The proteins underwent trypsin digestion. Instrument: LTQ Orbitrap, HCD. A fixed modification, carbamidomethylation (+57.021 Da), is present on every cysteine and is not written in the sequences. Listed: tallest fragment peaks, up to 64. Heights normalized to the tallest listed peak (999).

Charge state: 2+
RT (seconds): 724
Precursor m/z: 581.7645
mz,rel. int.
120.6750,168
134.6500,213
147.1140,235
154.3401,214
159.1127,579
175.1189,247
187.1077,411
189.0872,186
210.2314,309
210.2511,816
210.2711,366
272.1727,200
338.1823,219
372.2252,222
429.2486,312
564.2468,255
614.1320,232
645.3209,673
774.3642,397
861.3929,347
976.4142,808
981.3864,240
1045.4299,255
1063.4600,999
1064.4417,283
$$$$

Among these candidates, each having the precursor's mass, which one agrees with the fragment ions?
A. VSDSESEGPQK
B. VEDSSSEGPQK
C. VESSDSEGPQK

Answer: A

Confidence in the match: 99%
Identified fragments:
- y1, 147.1140
- y3, 372.2252
- y4, 429.2486
- y6, 645.3209
- y7, 774.3642
- y8, 861.3929
- y9, 976.4142
- y10, 1063.4600
- b2, 187.1077
- y10-H2O, 1045.4299
- a2, 159.1127